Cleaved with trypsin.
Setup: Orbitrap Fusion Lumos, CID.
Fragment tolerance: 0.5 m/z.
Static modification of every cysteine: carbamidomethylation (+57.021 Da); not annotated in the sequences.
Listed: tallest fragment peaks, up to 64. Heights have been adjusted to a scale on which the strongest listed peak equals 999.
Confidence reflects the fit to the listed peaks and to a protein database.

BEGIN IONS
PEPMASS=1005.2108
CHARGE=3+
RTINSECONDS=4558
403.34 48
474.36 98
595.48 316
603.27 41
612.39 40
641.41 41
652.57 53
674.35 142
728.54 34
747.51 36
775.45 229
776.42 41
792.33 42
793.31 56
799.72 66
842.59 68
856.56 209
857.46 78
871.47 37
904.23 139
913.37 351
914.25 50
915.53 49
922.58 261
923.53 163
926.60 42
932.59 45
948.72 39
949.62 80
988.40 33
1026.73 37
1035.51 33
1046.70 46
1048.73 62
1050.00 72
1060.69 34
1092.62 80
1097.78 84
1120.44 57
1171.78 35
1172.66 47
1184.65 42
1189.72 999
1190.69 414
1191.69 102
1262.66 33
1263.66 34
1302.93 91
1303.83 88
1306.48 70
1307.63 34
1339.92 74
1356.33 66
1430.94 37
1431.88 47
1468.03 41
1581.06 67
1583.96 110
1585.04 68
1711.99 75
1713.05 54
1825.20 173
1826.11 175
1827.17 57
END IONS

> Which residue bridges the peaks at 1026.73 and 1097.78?
Observed difference: 71.05. Matching residue: alanine (A). Residue mass: 71.04.

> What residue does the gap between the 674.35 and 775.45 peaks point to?
The gap amounts to 101.10; the matching residue is threonine (T) at residue mass 101.05.

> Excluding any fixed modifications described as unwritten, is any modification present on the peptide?
No modifications to list.

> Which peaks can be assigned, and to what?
{"403.34": "y3+ +VER", "474.36": "y4+ +A", "603.27": "y5+ +E", "674.35": "y6+ +A", "775.45": "y7+ +T", "922.58": "y8+ +F", "1035.51": "y9+ +L", "1092.62": "y10+ +G", "1189.72": "y11+ +P", "1302.93": "y12+ +L", "1430.94": "y13+ +Q", "915.53": "y17++", "612.39": "b6+", "842.59": "b8+ +TE", "1026.73": "b10+ +AL", "1097.78": "b11+ +A", "1184.65": "b12+ +S", "1583.96": "b16+", "1711.99": "b17+ +Q", "856.56": "b17++", "1825.20": "b18+ +L", "913.37": "b18++", "1046.70": "b21++ +PGL", "1120.44": "b22++ +F", "1306.48": "b26++", "1171.78": "y11-H2O+", "1172.66": "y11-NH3+", "595.48": "b6-NH3+ or y11++", "776.42": "y7+ 13C", "923.53": "y8+ 13C", "1190.69": "y11+ 13C", "1303.83": "y12+ 13C", "1585.04": "b16+ 13C", "1713.05": "b17+ 13C", "1826.11": "b18+ 13C"}

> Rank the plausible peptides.
1. ALTNVITEALASGDKVQLPGLFTAEAVER [0.99]

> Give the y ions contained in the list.
y3, y4, y5, y6, y7, y8, y9, y10, y11, y12, y13 and y17.